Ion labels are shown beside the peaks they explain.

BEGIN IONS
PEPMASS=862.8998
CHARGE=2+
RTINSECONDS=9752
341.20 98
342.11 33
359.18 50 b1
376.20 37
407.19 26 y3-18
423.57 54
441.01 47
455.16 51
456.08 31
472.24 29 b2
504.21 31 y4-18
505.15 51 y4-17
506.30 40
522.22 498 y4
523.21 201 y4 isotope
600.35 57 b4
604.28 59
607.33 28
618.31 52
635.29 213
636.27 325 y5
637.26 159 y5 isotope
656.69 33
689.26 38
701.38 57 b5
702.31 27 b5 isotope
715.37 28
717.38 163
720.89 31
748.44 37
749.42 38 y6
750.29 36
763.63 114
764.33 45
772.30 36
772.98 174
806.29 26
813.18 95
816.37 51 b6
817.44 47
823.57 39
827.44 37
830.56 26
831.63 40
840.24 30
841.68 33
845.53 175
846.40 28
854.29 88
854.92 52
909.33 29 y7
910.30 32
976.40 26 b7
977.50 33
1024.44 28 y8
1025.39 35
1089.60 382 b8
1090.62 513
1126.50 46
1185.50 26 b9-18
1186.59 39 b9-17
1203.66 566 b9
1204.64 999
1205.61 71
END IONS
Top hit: [+229.1629]-ELGATDC[+57.0215]INPQDY
Chance of being right: 99%
PTMs: a TMT 6/10/11-plex tag on the N-terminus and carbamidomethylation on C7 | Formula: C70[13C]4H114N17[15N]O27S | Calculated monoisotopic mass: 1723.7926 Da | Bond coverage: 8 of 12 | Neutral mass: 1723.785 Da | Cleavage: one end was not made by the enzyme | Residues whose order the peaks leave open: G3-A4, P10-Y13

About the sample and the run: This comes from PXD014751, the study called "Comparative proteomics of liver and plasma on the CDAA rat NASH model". The biological source of the sample is Rattus norvegicus. Experimental condition: strain: Han Wistar (RjHan:WI); time: 12 weeks on diet; diet: CDAA and CSAA animals mixed in one TMT plex. Digestion of the proteins employed trypsin. Fragmentation by CID; spectra measured on Orbitrap Fusion Lumos. Fragment m/z values are accurate only to about 0.5.